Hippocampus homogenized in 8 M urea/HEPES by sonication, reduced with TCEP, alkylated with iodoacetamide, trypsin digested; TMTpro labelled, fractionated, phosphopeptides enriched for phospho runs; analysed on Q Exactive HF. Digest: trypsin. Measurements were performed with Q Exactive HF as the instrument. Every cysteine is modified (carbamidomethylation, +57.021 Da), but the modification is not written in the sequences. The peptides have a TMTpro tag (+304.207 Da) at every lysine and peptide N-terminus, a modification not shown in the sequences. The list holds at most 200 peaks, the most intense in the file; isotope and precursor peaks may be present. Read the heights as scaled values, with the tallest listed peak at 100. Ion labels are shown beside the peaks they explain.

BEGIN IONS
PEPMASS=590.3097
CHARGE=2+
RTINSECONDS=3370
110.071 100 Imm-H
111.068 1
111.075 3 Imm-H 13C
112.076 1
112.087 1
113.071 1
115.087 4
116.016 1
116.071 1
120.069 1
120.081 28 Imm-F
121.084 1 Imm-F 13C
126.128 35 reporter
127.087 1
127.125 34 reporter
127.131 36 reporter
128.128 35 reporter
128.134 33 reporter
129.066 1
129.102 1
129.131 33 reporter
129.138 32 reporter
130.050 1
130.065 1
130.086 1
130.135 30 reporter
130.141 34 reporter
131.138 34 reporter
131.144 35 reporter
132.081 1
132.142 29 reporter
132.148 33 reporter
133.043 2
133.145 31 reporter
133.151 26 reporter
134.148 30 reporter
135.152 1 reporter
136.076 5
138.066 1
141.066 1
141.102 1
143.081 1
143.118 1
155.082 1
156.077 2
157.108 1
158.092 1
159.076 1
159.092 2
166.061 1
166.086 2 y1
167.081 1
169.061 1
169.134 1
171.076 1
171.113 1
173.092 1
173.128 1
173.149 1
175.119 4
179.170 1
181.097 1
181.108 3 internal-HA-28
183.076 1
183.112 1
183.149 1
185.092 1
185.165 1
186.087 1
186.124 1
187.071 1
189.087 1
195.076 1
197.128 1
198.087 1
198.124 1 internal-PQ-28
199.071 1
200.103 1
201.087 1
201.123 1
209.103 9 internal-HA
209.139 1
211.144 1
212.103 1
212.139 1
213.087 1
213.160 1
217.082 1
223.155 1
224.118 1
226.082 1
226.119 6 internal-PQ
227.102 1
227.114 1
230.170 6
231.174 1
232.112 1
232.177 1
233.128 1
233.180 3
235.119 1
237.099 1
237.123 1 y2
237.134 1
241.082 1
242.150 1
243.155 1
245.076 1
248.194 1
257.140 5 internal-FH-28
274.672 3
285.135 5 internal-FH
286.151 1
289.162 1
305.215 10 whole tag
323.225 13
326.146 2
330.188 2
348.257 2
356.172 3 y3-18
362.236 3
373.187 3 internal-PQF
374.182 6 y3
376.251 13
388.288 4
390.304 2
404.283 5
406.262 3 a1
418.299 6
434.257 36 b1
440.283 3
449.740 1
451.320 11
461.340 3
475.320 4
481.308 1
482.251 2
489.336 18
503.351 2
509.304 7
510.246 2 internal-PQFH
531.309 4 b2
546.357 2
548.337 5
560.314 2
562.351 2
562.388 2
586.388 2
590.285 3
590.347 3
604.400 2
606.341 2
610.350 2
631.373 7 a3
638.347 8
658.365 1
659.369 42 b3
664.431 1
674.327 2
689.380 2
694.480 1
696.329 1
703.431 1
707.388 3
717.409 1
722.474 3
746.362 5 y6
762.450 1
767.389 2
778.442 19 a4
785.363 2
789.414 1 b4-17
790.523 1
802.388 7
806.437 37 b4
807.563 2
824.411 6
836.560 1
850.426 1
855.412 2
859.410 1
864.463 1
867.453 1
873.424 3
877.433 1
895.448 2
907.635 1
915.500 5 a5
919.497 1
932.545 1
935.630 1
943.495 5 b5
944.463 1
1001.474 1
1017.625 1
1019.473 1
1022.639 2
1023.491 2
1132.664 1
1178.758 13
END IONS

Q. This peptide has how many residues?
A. Residues: 7.

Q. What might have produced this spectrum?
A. EPQFHAF, fairly high, 95%

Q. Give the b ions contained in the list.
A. b1, b2, b3, b4 and b5.

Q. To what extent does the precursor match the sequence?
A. A theoretical m/z of 590.3095 puts the error at +0.3 ppm.

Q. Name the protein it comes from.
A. DENN domain-containing protein 5A (Dennd5a, G3V7Q0), residues 114 to 120.